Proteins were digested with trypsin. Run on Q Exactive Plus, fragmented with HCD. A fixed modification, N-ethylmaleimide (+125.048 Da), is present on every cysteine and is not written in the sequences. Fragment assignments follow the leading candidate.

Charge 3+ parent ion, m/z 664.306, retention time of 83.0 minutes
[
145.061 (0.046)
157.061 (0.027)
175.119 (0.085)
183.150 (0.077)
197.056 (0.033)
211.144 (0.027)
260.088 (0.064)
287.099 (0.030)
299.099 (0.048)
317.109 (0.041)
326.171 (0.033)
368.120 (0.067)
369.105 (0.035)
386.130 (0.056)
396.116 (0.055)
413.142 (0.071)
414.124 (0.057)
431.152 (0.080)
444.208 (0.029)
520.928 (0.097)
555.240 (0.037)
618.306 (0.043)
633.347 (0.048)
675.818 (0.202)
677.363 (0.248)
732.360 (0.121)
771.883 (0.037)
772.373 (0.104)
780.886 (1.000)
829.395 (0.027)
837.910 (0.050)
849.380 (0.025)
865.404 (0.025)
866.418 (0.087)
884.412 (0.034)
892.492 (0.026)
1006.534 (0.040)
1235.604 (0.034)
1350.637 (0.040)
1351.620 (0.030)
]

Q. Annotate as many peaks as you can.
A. 145.061 (b2), 175.119 (y1), 183.150 (internal PI-28), 211.144 (internal PI), 260.088 (b3), 287.099 (internal DGN), 299.099 (b4-18), 317.109 (b4), 326.171 (internal PID), 413.142 (b5-18), 414.124 (b5-17), 431.152 (b5), 555.240 (internal PIDND), 618.306 (y10^2), 675.818 (y11^2), 677.363 (y5), 732.360 (y12^2), 771.883 (y13-18^2), 772.373 (y13-17^2), 780.886 (y13^2), 829.395 (y14-17^2), 837.910 (y14^2), 866.418 (y15^2), 892.492 (y7), 1006.534 (y8), 1235.604 (y10), 1350.637 (y11)

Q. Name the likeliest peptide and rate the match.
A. SGDGNPIDNDNSKPYIER
Confidence in the match: 0.99

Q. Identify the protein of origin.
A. Titin (clone 1.14, B7Z0I8), residues 1415 to 1432 (shared; other genes: 1).